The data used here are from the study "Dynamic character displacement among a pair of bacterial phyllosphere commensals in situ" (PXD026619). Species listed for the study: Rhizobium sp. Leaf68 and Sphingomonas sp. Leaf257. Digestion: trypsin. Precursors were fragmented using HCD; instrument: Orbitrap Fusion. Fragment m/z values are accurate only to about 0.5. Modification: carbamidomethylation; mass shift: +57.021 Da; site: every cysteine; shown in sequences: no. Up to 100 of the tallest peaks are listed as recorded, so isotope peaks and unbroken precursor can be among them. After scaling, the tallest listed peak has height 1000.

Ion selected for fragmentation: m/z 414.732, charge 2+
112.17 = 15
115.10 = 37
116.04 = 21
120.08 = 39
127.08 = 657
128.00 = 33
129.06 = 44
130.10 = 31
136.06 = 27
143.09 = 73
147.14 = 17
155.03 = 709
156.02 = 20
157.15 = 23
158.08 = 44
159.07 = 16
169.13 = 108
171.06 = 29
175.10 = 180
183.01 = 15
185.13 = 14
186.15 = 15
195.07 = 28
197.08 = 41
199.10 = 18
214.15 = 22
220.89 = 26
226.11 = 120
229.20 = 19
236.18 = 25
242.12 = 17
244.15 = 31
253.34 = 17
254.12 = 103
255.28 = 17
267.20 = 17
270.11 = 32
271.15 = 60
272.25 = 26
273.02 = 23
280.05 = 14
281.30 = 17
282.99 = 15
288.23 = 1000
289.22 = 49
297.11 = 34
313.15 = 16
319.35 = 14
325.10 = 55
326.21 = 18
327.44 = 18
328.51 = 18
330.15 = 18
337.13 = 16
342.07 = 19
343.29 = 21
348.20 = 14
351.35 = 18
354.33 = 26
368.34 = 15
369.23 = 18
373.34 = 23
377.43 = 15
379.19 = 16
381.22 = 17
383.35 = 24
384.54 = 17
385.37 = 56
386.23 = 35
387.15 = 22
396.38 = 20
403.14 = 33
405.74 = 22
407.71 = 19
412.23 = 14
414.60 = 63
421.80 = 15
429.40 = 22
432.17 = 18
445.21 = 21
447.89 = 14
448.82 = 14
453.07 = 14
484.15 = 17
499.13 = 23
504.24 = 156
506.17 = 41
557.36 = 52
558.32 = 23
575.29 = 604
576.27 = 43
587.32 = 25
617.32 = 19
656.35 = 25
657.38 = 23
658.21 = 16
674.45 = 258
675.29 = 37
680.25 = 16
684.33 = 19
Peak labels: 175.10 -> y1, 288.23 -> y2, 403.14 -> y3, 504.24 -> y4, 575.29 -> y5, 674.45 -> y6, 155.03 -> b2, 254.12 -> b3, 325.10 -> b4, 158.08 -> y1-NH3, 271.15 -> y2-NH3, 557.36 -> y5-H2O, 656.35 -> y6-H2O, 236.18 -> b3-H2O, 127.08 -> a2, 226.11 -> a3, 576.27 -> y5 isotope, 675.29 -> y6 isotope
Peptide: GPVATDLR, secure, 99%
Share of listed intensity explained: 68%
Bond coverage: 6 of 7
Neutral mass: 827.449 Da